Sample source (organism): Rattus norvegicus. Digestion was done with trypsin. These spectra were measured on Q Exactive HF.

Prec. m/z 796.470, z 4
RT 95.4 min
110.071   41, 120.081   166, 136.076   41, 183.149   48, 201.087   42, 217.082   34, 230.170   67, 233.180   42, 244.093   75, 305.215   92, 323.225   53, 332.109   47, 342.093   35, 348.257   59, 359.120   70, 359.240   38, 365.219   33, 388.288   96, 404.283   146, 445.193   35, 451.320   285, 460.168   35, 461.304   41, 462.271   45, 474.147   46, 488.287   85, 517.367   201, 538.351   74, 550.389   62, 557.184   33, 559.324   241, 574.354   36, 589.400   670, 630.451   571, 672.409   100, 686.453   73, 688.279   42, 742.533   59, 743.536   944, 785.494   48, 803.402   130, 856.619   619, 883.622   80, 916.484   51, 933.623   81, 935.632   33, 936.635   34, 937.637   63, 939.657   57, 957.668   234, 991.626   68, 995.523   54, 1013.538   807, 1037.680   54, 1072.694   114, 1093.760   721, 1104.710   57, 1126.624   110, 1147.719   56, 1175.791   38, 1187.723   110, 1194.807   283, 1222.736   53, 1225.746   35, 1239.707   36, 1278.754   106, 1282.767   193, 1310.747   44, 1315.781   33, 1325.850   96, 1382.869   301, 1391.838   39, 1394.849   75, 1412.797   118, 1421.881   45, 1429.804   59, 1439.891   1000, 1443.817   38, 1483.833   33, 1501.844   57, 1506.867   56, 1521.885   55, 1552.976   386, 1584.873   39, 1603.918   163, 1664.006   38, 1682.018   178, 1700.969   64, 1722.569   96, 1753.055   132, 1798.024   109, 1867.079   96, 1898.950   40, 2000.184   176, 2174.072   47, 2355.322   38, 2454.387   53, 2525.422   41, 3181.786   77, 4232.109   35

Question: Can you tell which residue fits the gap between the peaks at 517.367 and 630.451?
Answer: Between the peaks lies a gap of 113.084, matching leucine or isoleucine (L/I), for which the residue mass is 113.084.

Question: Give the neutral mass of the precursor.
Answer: By the relation M = (m/z − 1.00728) × 4, M is 3181.851 Da.

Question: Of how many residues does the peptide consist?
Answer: Its length is 21 residues.

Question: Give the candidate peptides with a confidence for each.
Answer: (+304.21)-VLLLLTDDQDAELGGMTPLK(+304.21)K(+304.21)
Estimated probability: 99%

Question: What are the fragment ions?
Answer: 201.087 (int. AE) | 217.082 (int. TD) | 244.093 (int. DQ) | 305.215 (intact tag) | 332.109 (int. TDD) | 359.120 (int. DDQ) | 404.283 (b1+) | 445.193 (int. LTDD) | 451.320 (y1+) | 460.168 (int. TDDQ) | 474.147 (int. DDQD) | 517.367 (b2+) | 589.400 (y5-NH3++) | 630.451 (b3+) | 743.536 (b4+) | 856.619 (b5+) | 883.622 (y2+) | 939.657 (b6-H2O+) | 957.668 (b6+) | 1072.694 (b7+) | 1093.760 (y4+) | 1187.723 (b8+) | 1194.807 (y5+) | 1315.781 (b9+) | 1325.850 (y6+) | 1382.869 (y7+) | 1412.797 (b10-H2O+) | 1421.881 (y8-H2O+) | 1439.891 (y8+) | 1483.833 (b11-H2O+) | 1501.844 (b11+) | 1552.976 (y9+) | 1664.006 (y10-H2O+) | 1682.018 (y10+) | 1753.055 (y11+)

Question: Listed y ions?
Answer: y1, y2, y4, y5, y6, y7, y8, y9, y10 and y11.